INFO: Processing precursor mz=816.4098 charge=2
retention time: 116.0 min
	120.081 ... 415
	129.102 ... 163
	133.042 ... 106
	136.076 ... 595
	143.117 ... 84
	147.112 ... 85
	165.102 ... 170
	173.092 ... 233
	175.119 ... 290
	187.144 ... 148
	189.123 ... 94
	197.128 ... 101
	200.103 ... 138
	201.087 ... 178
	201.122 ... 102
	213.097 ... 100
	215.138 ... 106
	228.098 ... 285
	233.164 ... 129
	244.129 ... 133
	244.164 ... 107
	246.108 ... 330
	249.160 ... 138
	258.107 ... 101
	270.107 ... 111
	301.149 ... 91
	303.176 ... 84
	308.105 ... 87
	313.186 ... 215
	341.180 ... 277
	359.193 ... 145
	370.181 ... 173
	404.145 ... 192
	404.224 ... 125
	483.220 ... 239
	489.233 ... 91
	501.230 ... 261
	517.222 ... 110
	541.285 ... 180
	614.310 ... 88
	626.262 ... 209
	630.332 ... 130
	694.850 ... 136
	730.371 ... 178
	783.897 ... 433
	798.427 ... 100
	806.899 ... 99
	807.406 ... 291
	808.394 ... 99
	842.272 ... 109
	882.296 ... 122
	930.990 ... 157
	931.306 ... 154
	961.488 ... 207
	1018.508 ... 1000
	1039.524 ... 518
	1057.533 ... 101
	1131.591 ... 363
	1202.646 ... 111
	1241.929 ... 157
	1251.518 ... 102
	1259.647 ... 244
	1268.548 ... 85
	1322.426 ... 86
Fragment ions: -
Candidate: unassigned
Precursor neutral mass: 1630.805 Da

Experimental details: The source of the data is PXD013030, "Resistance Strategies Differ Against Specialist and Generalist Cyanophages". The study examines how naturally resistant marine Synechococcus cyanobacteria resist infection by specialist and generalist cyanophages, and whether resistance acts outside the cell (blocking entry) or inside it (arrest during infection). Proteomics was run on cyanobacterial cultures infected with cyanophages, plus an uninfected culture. Recorded for this sample: organism: Synechococcus; treatment: cyanophage infection. The digesting enzyme was trypsin. Acquired on Q Exactive with HCD.